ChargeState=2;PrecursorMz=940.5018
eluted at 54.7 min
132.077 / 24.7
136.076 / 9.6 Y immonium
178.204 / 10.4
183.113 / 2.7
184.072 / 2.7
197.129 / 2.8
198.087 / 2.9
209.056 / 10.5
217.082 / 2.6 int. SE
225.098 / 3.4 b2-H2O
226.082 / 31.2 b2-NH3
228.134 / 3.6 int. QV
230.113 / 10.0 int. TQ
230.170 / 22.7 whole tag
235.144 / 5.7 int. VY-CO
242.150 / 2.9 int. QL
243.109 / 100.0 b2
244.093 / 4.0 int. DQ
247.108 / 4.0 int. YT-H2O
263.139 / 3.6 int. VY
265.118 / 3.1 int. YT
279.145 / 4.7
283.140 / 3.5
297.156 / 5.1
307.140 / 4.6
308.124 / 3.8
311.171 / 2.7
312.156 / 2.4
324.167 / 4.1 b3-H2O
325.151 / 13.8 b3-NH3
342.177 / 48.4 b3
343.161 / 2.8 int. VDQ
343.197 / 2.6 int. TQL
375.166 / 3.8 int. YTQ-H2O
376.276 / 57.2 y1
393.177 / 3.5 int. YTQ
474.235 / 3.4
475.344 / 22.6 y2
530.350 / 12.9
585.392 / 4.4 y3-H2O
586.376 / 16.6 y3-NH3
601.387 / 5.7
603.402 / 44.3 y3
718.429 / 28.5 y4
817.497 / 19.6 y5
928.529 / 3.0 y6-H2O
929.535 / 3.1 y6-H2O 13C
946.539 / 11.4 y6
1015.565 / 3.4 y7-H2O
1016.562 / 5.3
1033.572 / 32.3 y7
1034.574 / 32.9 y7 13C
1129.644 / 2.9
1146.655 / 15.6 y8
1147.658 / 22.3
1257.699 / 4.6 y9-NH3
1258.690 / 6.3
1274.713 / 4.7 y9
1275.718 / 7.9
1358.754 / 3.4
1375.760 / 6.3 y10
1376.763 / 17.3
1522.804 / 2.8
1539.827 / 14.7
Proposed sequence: NQVYTQLSEVDQVK[TMT6plex], 99%
Mods: a TMT 6/10/11-plex tag on K14
Share of listed intensity explained: 76%
Protein: Melanoma inhibitory activity protein 2 (Mia2, Q91ZV0)
Observed mass: 1878.989 Da
Order taken from the database: N1-Q2

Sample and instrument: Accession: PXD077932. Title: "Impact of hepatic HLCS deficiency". Sample organism: Mus musculus. Experimental condition: run type: fraction series; material: liver; genotype: Hlcs floxed; time: 24 h fasted; tmt mix: eGFP-injected control and iCre-injected Hlcs liver knockout; fraction: 12. Protease used: trypsin. Instrument: Orbitrap Fusion Lumos, HCD.